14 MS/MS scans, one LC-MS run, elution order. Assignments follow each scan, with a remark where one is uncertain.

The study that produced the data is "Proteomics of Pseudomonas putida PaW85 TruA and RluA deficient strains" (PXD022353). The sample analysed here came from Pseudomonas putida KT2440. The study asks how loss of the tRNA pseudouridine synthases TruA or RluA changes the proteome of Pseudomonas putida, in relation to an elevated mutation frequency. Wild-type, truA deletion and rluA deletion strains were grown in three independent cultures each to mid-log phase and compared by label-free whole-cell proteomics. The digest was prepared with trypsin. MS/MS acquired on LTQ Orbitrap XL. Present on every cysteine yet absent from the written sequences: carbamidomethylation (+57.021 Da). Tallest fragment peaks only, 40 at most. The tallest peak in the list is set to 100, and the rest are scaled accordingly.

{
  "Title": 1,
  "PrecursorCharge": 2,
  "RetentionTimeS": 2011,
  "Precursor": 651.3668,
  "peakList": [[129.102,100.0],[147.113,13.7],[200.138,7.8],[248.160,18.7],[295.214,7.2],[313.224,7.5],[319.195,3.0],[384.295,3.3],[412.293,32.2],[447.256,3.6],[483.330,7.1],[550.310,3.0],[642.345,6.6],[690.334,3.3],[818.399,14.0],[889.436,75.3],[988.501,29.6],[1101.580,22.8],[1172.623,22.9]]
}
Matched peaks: 147.11 is y_1 +K | 248.16 is y_2 +T | 319.20 is y_3 +A | 447.26 is y_4 +Q | 690.33 is y_6 +QD | 818.40 is y_7 +Q | 889.44 is y_8 +A | 988.50 is y_9 +V | 1101.58 is y_10 +L | 1172.62 is y_11 +A | 200.14 is b_2 +KA | 313.22 is b_3 +L | 412.29 is b_4 +V | 483.33 is b_5 +A | 129.10 is y_1-H2O | 295.21 is b_3-H2O | 384.30 is a_4 | 642.35 is p-NH3++
Ranking:
1. KALVAQQDQATK at M+1 (0.99)

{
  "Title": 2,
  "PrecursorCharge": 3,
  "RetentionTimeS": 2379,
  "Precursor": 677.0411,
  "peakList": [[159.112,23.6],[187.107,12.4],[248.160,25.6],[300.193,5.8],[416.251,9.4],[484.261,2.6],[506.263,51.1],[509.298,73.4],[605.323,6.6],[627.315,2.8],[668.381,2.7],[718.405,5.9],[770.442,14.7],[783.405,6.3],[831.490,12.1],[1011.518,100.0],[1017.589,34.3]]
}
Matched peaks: no assignments
Ranking: not identified

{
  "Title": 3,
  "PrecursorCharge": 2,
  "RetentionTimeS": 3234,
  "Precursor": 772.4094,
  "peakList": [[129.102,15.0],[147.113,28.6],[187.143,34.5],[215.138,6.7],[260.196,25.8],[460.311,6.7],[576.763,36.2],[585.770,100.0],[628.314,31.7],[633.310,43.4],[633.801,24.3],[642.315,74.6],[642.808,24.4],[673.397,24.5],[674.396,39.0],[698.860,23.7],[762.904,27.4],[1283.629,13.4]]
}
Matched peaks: 147.11 is y_1 +K | 260.20 is y_2 +I | 460.31 is y_4 +SL | 215.14 is b_2 +TI | 585.77 is b_10++ | 1283.63 is b_11 +L | 642.32 is b_11++ | 698.86 is b_12++ +I | 129.10 is y_1-H2O | 576.76 is b_10-H2O++ | 633.31 is b_11-H2O++ | 633.80 is b_11-NH3++ | 187.14 is a_2 | 762.90 is p-H2O++
Ranking:
1. TIETSREHESLIK at M+1 (0.85)

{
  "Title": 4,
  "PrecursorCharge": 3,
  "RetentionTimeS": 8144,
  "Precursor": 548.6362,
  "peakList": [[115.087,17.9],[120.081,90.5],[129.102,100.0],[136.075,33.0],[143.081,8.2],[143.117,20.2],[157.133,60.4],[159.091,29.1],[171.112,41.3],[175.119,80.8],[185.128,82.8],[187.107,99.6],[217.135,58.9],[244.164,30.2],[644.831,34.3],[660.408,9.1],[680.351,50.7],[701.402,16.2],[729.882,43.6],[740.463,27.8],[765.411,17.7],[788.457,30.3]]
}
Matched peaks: 175.12 is y_1 +R | 660.41 is y_6 | 788.46 is y_7 +Q | 644.83 is y_11++ | 680.35 is y_12++ +A | 729.88 is y_13++ +V | 765.41 is y_14++ +A | 185.13 is b_2 +LA | 157.13 is a_2 | 143.12 is internal AV-CO | 171.11 is internal AV | 120.08 is imm F
Ranking:
1. LAVAFESHQLTTIGR at M+1 (0.99)

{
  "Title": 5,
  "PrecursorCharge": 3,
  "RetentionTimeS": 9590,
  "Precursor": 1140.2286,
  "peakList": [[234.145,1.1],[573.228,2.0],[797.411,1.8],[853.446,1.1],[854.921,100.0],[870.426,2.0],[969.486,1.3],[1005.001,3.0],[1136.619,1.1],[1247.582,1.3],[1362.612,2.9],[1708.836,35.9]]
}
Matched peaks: no assignments
Ranking: unidentified

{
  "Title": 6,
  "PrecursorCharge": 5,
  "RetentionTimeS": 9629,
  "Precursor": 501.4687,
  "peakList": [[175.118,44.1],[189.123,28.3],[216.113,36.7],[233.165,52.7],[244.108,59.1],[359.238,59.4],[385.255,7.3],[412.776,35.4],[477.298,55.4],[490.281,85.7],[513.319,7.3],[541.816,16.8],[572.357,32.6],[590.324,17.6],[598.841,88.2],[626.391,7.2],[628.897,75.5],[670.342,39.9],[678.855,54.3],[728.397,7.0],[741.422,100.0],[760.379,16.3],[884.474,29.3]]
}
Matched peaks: 175.12 is y_1 +R | 412.78 is y_7++ | 477.30 is y_8++ +E | 541.82 is y_9++ +E | 598.84 is y_10++ +N | 678.86 is y_11++ +C | 760.38 is y_12++ +Y | 728.40 is b_7 | 884.47 is b_9 +VG | 590.32 is y_10-NH3++ | 670.34 is y_11-NH3++
Ranking:
1. TDKVNLGVGVYCNEEGRIPLLR at M+1 (0.90)

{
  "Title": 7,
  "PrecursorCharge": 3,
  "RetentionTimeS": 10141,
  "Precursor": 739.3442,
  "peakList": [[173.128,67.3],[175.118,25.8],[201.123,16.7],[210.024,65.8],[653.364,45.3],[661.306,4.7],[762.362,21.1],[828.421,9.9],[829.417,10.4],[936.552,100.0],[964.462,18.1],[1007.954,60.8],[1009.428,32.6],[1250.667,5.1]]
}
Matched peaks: 175.12 is y_1 +R | 661.31 is y_5 | 762.36 is y_6 +T | 1009.43 is y_8 +SC | 1007.95 is y_16++ | 201.12 is b_2 +SL | 964.46 is b_8 | 173.13 is a_2
Ranking:
1. SLSEYREVLESCTEELDR at M+1 (0.90)

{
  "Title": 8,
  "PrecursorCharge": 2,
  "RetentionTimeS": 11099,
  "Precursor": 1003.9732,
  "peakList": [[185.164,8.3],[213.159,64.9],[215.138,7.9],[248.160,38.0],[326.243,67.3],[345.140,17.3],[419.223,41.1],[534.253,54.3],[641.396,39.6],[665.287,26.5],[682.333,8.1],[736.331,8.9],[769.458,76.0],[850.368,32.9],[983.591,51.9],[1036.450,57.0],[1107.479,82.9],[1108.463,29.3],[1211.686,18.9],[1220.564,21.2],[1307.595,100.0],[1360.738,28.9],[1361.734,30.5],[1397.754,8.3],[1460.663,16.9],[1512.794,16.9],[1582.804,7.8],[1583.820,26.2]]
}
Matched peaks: 419.22 is y_4 | 534.25 is y_5 +N[Deamidated] | 665.29 is y_6 +M | 736.33 is y_7 +A | 850.37 is y_8 +N | 1036.45 is y_9 +W | 1107.48 is y_10 +A | 1220.56 is y_11 +L | 1307.60 is y_12 +S | 682.33 is b_6-H2O | 215.14 is a_2 | 345.14 is internal TEN
Ranking:
1. ELTENLSLAWNAMN[Deamidated]NASK (0.95)

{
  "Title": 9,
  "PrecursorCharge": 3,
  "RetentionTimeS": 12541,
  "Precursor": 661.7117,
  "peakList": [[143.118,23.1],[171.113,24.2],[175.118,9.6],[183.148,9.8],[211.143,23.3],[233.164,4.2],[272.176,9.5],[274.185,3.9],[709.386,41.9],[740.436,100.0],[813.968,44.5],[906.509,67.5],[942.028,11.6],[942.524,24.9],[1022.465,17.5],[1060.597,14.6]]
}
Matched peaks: 175.12 is y_1 +R | 740.44 is y_13++ | 813.97 is y_14++ +F | 906.51 is y_16++ +GQ | 942.03 is y_17++ +A | 171.11 is b_2 +VA | 143.12 is a_2 | 942.52 is y_17++ 13C
Ranking:
1. VAGQFPALLLLGRDENLR at M+1 (0.90)

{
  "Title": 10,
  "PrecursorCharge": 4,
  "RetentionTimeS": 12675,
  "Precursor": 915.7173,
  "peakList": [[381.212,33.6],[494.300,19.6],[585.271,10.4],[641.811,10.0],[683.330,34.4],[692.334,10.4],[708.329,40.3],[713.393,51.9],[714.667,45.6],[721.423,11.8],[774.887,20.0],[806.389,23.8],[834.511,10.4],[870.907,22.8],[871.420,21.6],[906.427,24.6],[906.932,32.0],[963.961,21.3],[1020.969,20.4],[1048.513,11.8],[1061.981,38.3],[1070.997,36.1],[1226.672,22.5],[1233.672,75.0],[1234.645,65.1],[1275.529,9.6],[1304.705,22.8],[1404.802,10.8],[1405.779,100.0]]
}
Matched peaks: 381.21 is y_3 +YAK | 494.30 is y_4 +I | 721.42 is y_6 +QV | 834.51 is y_7 +I | 1233.67 is y_11 | 1304.71 is y_12 +A | 1405.78 is y_13 +T | 585.27 is b_11++ | 641.81 is b_12++ +I | 692.33 is b_13++ +T | 806.39 is b_15++ +ID | 870.91 is b_16++ +E | 906.43 is b_17++ +A | 1071.00 is b_20++ +NNT | 683.33 is b_13-H2O++ | 1061.98 is b_20-H2O++ | 906.93 is b_17++ 13C
Ranking:
1. RDSVHGPFDGTITIDEANNTITAN[Deamidated]GNLIQVIYAK at M+1 (0.75)
2. RDSVHGPFDGTITIDEANNTITANGN[Deamidated]LIQVIYAK at M+1 (0.15)

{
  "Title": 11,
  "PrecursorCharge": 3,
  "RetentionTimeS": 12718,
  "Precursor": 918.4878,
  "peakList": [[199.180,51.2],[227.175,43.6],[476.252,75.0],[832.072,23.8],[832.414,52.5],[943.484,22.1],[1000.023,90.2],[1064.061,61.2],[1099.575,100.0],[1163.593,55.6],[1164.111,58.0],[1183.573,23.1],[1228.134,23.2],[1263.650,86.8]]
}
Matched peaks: 832.41 is y_7 | 1000.02 is y_18++ | 1064.06 is y_19++ +Q | 1099.58 is y_20++ +A | 1163.59 is y_21++ +Q | 1228.13 is y_22++ +E | 1263.65 is y_23++ +A | 227.18 is b_2 +IL | 199.18 is a_2
Ranking:
1. ILAEQAQGEAVLLAERDIEEQASIR at M+1 (0.90)

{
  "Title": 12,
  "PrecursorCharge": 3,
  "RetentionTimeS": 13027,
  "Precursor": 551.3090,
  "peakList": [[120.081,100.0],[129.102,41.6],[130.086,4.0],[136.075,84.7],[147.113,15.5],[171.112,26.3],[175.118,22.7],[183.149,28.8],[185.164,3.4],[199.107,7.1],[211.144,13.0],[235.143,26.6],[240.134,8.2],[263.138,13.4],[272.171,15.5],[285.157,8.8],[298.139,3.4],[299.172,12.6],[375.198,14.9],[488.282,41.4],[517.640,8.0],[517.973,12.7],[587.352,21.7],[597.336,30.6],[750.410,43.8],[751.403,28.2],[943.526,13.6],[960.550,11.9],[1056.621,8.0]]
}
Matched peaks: 175.12 is y_1 +R | 375.20 is y_3 +AE | 488.28 is y_4 +I | 587.35 is y_5 +V | 750.41 is y_6 +Y | 960.55 is y_8 +PI | 263.14 is b_2 +YV | 943.53 is y_8-NH3 | 235.14 is a_2 | 183.15 is internal IP-CO | 211.14 is internal IP | 136.08 is imm Y
Ranking:
1. YVIDSIPIYVIAER at M+1 (0.99)

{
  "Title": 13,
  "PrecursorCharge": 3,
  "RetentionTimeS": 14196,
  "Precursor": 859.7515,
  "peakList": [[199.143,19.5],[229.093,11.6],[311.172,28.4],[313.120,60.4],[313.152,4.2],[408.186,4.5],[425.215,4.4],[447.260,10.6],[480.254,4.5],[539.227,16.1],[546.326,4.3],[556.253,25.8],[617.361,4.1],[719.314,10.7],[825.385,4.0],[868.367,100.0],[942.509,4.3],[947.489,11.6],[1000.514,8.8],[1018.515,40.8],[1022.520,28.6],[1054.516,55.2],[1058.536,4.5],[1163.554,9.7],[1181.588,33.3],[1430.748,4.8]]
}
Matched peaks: 313.12 is y_2 +YM | 868.37 is y_8 | 199.14 is b_2 +VV | 546.33 is b_5 +SFL | 617.36 is b_6 +A | 1018.52 is b_11 | 1181.59 is b_12 +Y | 1000.51 is b_11-H2O | 229.09 is internal NGG | 311.17 is internal PVN | 425.22 is internal PVNGG | 447.26 is internal VSFL | 556.25 is internal PVNGGM
Ranking:
1. VVSFLASEGAGYVTGATVPVNGGMYM (0.60)
2. VVSFLASDGAAYVTGATVPVNGGMYM (0.25)
The fragments do not clearly separate these candidates.

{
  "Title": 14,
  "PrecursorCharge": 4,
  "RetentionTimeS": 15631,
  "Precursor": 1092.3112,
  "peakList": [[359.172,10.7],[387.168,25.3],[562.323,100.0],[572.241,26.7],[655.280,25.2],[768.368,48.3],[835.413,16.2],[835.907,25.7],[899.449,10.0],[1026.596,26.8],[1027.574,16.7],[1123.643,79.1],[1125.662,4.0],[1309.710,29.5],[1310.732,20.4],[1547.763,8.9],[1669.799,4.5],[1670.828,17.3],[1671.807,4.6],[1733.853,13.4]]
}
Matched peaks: 1547.76 is y_27++ | 1733.85 is y_30++ +PQM[Oxidation]
Ranking:
1. AVSQLASIQPQM[Oxidation]SFEIIEDTSQSLLTQIESGRLDIALCR at M+2 (0.60)